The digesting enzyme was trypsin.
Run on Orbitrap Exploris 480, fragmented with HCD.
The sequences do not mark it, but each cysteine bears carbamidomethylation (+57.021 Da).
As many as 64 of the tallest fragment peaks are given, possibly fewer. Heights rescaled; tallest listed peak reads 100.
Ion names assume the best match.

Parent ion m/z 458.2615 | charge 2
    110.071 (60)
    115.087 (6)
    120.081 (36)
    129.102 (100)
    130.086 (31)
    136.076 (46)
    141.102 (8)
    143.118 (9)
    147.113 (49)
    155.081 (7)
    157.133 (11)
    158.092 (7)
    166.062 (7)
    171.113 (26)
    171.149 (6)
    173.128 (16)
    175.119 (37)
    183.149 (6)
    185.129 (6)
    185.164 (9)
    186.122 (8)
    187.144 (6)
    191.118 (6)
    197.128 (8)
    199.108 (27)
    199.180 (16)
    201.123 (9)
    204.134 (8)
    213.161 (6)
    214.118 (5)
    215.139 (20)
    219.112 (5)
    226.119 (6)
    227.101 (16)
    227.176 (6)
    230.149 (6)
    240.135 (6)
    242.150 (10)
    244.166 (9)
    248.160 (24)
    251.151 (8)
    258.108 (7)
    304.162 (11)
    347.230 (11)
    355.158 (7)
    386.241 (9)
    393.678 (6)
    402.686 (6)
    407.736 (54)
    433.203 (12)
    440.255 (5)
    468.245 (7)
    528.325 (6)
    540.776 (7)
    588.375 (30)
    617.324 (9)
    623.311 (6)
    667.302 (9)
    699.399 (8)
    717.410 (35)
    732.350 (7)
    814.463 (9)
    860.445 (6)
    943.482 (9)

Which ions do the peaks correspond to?
147.113 [y1 +K]; 248.160 [y2 +T]; 347.230 [y3 +V]; 588.375 [y6 +GAL]; 717.410 [y7 +E]; 814.463 [y8 +P]; 407.736 [y8++]; 199.108 [b2 +TP]; 129.102 [y1-H2O]; 130.086 [y1-NH3]; 230.149 [y2-H2O]; 699.399 [y7-H2O]; 171.113 [a2]; 242.150 [internal GAL]; 258.108 [internal EGA]; 355.158 [internal PEGA]; 468.245 [internal PEGAL]

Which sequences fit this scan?
TPEGALVTK - 0.99
Further peaks fit a co-eluting peptide: LLHM(+15.99)KDALEER, charge 3, m/z 457.57; its peaks: 175.119 [y1]; 227.176 [b2]; 304.162 [y2]; 433.203 [y3]; 617.324 [y5]; 732.350 [y6]; 860.445 [y7]